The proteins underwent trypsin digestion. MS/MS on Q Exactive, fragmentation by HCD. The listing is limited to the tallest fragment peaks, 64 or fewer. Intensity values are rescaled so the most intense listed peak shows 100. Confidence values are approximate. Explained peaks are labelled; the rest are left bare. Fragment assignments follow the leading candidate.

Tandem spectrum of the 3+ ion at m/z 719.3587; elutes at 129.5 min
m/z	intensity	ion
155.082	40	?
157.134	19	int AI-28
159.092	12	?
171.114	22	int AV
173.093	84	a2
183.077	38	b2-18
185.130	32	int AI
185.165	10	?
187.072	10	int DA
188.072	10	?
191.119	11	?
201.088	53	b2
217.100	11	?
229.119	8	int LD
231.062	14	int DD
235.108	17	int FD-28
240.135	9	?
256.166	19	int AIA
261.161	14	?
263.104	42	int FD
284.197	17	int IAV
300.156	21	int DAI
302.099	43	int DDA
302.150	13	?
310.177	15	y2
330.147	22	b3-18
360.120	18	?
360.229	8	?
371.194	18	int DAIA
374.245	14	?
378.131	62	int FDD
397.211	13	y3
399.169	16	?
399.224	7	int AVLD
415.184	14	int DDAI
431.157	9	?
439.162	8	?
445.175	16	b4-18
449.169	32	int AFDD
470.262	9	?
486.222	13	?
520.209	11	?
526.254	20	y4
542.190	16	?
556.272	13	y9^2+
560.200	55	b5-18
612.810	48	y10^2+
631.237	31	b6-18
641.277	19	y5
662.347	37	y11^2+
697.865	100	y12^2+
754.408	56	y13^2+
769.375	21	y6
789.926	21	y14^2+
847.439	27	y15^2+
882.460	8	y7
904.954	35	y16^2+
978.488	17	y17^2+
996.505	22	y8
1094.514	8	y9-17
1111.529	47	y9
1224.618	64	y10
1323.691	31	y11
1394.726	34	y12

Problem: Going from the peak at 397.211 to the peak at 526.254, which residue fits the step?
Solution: Gap 129.043: glutamate (E), residue mass 129.043.

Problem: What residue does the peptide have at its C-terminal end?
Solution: K (lysine).

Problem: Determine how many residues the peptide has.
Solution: A total of 19 residues.

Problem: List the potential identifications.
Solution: EAFDDAIAVLDNLKDESYK
Chance of being right: 99%
Lower-ranked matches: none close

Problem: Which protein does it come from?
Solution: 14-3-3 domain-containing protein (NEMVEDRAFT_v1g165473, A7S252), residues 202 to 220.